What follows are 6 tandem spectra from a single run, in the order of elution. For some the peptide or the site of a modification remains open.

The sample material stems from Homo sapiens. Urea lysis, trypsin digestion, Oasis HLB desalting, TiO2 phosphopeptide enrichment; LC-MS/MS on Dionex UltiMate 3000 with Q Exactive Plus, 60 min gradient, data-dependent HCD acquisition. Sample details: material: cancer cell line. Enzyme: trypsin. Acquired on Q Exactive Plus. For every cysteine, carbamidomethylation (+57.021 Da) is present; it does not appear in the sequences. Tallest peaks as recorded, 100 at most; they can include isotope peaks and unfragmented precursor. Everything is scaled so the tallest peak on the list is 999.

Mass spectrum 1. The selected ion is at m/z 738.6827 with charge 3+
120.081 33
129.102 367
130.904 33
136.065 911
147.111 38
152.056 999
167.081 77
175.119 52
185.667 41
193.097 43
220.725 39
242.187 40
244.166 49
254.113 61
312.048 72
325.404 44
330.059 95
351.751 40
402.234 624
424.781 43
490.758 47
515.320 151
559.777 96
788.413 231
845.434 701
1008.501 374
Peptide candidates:
#1 IKEEQVS[Phospho]PSQYGGSELPSAK (85%)
#2 IKEEQVSPS[Phospho]QYGGSELPSAK (5%)
Positional isomers that this scan does not fully resolve.
Elemental formula: C92H149N24O37P | Matched intensity: 50% | Source protein: Zinc finger and BTB domain-containing protein 46 (ZBTB46, Q86UZ6) | Measured neutral mass: 2213.026 Da
Identified fragments for the leading candidate:
m/z 845.434: y9
m/z 402.234: y4
m/z 1008.501: y10
m/z 129.102: y1-H2O
m/z 788.413: y8
m/z 515.320: y5
m/z 559.777: y11-H2O++
m/z 490.758: b9-H3PO4++
m/z 242.187: b2
m/z 147.111: y1

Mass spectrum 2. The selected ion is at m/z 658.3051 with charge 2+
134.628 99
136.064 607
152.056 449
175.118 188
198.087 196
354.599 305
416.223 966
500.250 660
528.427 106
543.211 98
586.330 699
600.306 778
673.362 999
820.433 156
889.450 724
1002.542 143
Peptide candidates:
#1 QSIS[Phospho]FSGLPSGR (99%)
Elemental formula: C53H87N16O21P | Matched intensity: 57% | Source protein: mRNA decay activator protein ZFP36 (ZFP36, P26651) | Measured neutral mass: 1314.596 Da
Identified fragments:
m/z 673.362: y7
m/z 416.223: y4
m/z 889.450: y9-H3PO4
m/z 586.330: y6
m/z 198.087: b2-H2O
m/z 175.118: y1
m/z 820.433: y8
m/z 1002.542: y10-H3PO4

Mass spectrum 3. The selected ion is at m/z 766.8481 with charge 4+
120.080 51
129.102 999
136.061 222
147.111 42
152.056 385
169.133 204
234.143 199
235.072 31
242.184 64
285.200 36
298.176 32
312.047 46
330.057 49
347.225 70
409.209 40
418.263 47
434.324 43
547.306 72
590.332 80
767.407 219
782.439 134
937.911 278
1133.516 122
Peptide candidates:
#1 IKPVTENLVLSSHTGFCQS[Phospho]S[Phospho]GDEALSK (15%)
#2 IKPVTENLVLS[Phospho]SHTGFCQS[Phospho]SGDEALSK (15%)
#3 IKPVTENLVLS[Phospho]SHTGFCQSS[Phospho]GDEALSK (10%)
#4 IKPVTENLVLSS[Phospho]HTGFCQS[Phospho]SGDEALSK (10%)
Positional isomers that this scan does not fully resolve.
Measured neutral mass: 3063.363 Da
Identified fragments for the leading candidate:
m/z 129.102: y1-H2O
m/z 234.143: y2
m/z 782.439: b7
m/z 547.306: y5
m/z 347.225: y3
m/z 242.184: b2
m/z 120.080: immonium F
m/z 418.263: y4
m/z 147.111: y1
m/z 298.176: int(PVT)

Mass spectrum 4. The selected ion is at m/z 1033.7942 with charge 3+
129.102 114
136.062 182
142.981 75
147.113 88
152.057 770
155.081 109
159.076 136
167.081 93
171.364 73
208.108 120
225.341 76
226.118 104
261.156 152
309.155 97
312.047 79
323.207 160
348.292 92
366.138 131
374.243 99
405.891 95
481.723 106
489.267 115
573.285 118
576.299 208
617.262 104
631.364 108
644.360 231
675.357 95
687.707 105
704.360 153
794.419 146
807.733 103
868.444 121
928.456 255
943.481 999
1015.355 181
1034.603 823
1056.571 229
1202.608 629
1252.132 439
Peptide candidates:
#1 TGSSS[Phospho]PPGGPPKPGSQLDSMLGS[Phospho]LQSDLNK (50%)
#2 TGSS[Phospho]SPPGGPPKPGSQLDSMLGS[Phospho]LQSDLNK (10%)
#3 TGSSSPPGGPPKPGSQLDS[Phospho]MLGS[Phospho]LQSDLNK (10%)
#4 TGS[Phospho]SSPPGGPPKPGSQLDSMLGS[Phospho]LQSDLNK (10%)
Positional isomers that this scan does not fully resolve.
Measured neutral mass: 3098.361 Da
Identified fragments for the leading candidate:
m/z 943.481: y9-H3PO4
m/z 1056.571: y10-H3PO4
m/z 576.299: y5
m/z 323.207: int(PPK)
m/z 704.360: y6
m/z 261.156: y2
m/z 159.076: b2
m/z 489.267: y4
m/z 129.102: y1-H2O
m/z 374.243: y3
m/z 309.155: int(PPGG)
m/z 147.113: y1

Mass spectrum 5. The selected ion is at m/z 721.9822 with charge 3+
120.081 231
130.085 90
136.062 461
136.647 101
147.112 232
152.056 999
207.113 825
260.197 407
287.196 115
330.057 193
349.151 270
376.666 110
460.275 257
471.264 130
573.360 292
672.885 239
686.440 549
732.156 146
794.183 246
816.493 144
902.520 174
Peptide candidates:
#1 SFNMMS[Phospho]PTGDNSELLAEIK (75%)
#2 SFNMMSPT[Phospho]GDNSELLAEIK (10%)
Positional isomers that this scan does not fully resolve.
Source protein: Espin (ESPN, B1AK53) | Measured neutral mass: 2162.925 Da
Identified fragments for the leading candidate:
m/z 207.113: a2
m/z 686.440: y6
m/z 260.197: y2
m/z 573.360: y5
m/z 349.151: b3
m/z 460.275: y4
m/z 147.112: y1
m/z 120.081: immonium F
m/z 902.520: y8
m/z 130.085: y1-NH3

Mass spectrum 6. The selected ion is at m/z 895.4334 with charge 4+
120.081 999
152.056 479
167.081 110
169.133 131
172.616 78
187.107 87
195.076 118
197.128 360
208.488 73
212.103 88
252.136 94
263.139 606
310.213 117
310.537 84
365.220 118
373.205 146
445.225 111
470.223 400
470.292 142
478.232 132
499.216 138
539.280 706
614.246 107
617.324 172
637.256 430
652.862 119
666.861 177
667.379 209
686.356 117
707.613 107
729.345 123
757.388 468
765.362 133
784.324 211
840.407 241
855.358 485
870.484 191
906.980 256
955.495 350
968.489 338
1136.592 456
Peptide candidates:
#1 KILDPNTGEPAPVLSS[Phospho]PPPADVSTFLAFPS[Phospho]PEK (40%)
#2 KILDPNTGEPAPVLSSPPPADVS[Phospho]TFLAFPS[Phospho]PEK (30%)
#3 KILDPNTGEPAPVLSSPPPADVST[Phospho]FLAFPS[Phospho]PEK (15%)
#4 KILDPNTGEPAPVLS[Phospho]SPPPADVSTFLAFPS[Phospho]PEK (10%)
Positional isomers that this scan does not fully resolve.
Source protein: Ran GTPase-activating protein 1 (RANGAP1, P46060) | Measured neutral mass: 3577.704 Da
Identified fragments for the leading candidate:
m/z 120.081: immonium F
m/z 539.280: y5-H3PO4
m/z 855.358: y7
m/z 757.388: y7-H3PO4
m/z 1136.592: b11
m/z 637.256: y5
m/z 470.223: int(PADVS)
m/z 197.128: int(PV)
m/z 968.489: b9
m/z 784.324: y6
m/z 666.861: b13++
m/z 617.324: b12++
m/z 373.205: y3
m/z 470.292: b4
m/z 499.216: int(PNTGE)
m/z 169.133: b3-H2O++
m/z 686.356: y6-H3PO4
m/z 310.213: int(PVL)
m/z 212.103: int(PN)
m/z 187.107: y3++